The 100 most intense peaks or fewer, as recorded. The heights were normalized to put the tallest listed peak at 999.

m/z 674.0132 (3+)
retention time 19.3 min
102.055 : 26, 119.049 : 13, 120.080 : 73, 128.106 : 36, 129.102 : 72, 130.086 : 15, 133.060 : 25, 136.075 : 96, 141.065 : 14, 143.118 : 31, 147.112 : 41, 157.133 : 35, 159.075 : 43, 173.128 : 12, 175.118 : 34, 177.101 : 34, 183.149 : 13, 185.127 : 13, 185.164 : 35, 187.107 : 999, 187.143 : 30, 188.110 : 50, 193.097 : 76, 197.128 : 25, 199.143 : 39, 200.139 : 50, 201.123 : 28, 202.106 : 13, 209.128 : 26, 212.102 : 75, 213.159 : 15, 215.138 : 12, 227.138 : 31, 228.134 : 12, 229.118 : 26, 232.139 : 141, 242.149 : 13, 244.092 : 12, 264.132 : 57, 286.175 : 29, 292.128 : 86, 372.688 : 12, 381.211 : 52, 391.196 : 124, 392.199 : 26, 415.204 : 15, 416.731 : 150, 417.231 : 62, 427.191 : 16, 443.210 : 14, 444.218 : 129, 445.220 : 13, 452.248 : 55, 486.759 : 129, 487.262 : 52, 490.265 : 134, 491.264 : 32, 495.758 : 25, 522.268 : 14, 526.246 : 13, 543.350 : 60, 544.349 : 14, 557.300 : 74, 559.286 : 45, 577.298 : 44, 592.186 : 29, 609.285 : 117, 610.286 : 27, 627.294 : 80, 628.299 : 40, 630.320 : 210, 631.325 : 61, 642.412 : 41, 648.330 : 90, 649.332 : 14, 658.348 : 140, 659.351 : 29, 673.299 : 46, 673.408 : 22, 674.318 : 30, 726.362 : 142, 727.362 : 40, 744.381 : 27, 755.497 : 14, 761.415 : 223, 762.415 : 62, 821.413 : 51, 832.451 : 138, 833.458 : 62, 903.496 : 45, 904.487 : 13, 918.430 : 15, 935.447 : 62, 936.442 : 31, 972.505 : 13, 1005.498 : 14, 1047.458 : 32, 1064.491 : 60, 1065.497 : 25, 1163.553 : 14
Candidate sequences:
1. (+42.01)-LASETTVLVENYTLPDGR [0.85]
Formula: C88H142N22O32
Precursor mass error: +0.9 ppm
Explained intensity: 29%
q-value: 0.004
Species: Dictyostelium discoideum
Order not shown by the fragments: L1-A2, S3-E4, T5-V7, P15-D16
Marked peaks:
m/z 175.118: y1
m/z 232.139: y2
m/z 444.218: y4
m/z 557.300: y5
m/z 658.348: y6
m/z 821.413: y7
m/z 935.447: y8
m/z 1064.491: y9
m/z 1163.553: y10
m/z 227.138: b2
m/z 443.210: b4
m/z 744.381: b7
m/z 427.191: y4-NH3
m/z 918.430: y8-NH3
m/z 1047.458: y9-NH3
m/z 630.320: y11-NH3²⁺
m/z 209.128: b2-H2O
m/z 526.246: b5-H2O
m/z 627.294: b6-H2O
m/z 726.362: b7-H2O
m/z 128.106: a1
m/z 199.143: a2
m/z 286.175: a3
m/z 102.055: imm. E
m/z 136.075: imm. Y
m/z 445.220: y4+i
m/z 628.299: b6-H2O+i
m/z 659.351: y6+i
m/z 727.362: b7-H2O+i
m/z 1065.497: y9+i

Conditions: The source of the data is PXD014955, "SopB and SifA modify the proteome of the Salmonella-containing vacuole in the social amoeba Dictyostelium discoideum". Organisms in this study: Dictyostelium discoideum and Salmonella enterica subsp. enterica serovar Typhimurium str. 14028S. Sample details: fraction: gel slice 6. The protein sample was treated with trypsin for digestion. Precursors were fragmented using HCD; instrument: Q Exactive.